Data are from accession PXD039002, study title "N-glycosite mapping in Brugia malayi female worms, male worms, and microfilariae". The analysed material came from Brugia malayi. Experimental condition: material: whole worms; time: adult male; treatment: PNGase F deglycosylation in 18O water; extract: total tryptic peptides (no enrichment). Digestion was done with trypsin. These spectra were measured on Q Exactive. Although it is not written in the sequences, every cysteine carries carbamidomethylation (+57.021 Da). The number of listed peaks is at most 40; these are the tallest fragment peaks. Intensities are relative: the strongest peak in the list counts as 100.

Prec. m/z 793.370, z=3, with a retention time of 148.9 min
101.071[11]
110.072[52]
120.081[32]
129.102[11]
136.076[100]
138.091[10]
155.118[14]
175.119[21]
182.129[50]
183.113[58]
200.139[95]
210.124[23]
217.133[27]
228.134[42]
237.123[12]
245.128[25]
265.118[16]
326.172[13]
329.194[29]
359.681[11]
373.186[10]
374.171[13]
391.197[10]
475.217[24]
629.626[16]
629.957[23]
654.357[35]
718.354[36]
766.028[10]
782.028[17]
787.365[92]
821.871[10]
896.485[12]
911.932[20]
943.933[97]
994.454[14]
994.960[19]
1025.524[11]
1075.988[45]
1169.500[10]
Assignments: 175.119 -> y1 +R; 718.354 -> y6; 359.681 -> y6^2; 821.871 -> y14^2; 943.933 -> y16^2 +PF; 994.454 -> y17^2 +T; 1075.988 -> y18^2 +Y; 228.134 -> b2 +QV; 391.197 -> b3 +Y; 329.194 -> y3-CH4SO; 654.357 -> y6-CH4SO; 896.485 -> y8-CH4SO; 1025.524 -> y9-CH4SO; 911.932 -> y16-CH4SO^2; 210.124 -> b2-H2O; 373.186 -> b3-H2O; 374.171 -> b3-NH3; 475.217 -> b4-NH3; 101.071 -> a1; 200.139 -> a2; 787.365 -> parent-H2O^3; 217.133 -> PF-CO internal; 237.123 -> YT-CO internal; 245.128 -> PF internal; 265.118 -> YT internal; 326.172 -> PLD internal; 110.072 -> H immonium; 120.081 -> F immonium; 136.076 -> Y immonium; 994.960 -> y17^2 13C
Putative peptide: QVYTPFVDDSHEELPLDM(ox)AR
Certainty: strong, 90%
Other candidates: -
Modified residues: oxidation on M18
Molecular formula: C104H156N26O36S
Calculated mass: 2377.0896 Da
Explained intensity: 81%
Bonds covered: 6 of 19
Protein: Uncharacterized protein (Bma-clik-1, A0A7I4NMH9)
Organism: Brugia malayi
Observed mass: 2377.088 Da